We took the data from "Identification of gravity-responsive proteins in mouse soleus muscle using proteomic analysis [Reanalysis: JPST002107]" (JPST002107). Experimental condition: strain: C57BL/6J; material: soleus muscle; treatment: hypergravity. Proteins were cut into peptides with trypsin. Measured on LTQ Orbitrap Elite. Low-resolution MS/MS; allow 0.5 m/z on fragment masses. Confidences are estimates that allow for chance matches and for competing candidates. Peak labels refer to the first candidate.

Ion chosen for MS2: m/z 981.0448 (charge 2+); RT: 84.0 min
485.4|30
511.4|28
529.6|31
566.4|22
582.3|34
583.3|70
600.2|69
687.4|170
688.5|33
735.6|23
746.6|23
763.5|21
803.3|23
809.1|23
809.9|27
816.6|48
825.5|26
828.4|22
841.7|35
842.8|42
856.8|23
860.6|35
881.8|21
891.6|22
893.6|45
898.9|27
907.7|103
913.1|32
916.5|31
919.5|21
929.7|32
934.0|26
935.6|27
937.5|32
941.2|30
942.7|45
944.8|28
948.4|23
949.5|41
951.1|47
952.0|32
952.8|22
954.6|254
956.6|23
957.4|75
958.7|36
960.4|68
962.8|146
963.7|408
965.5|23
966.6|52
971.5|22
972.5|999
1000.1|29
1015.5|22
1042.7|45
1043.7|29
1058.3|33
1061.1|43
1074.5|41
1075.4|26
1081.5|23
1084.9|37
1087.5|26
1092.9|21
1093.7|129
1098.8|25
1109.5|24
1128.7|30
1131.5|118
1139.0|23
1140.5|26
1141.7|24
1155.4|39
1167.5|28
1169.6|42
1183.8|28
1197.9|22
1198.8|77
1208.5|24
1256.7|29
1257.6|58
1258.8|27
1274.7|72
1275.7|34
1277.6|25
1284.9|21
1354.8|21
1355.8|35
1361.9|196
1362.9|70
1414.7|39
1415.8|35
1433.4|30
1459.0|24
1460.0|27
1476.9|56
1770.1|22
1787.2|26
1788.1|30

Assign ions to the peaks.
972.5 p-H2O 2+ | 1361.9 y13 or b12 | 687.4 y7 | 1198.8 y12 | 1274.7 b11 | 1257.6 b11-NH3 | 1476.9 y14 | 816.6 y8 | 1042.7 y10 | 1414.7 b13-H2O | 1275.7 b11 M+1 | 688.5 y7 M+1 | 929.7 y9 | 529.6 y5 | 485.4 b4 | 1128.7 b10-NH3 | 1043.7 y10 M+1 | 1256.7 b11-H2O | 511.4 y5-H2O | 1258.8 b11-NH3 M+1 | 1015.5 b9-NH3 | 1770.1 b17-NH3 | 891.6 a8 | 919.5 b8 | 763.5 b6

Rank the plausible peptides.
QISRDYGVLLESAGIALR
Match probability: 99%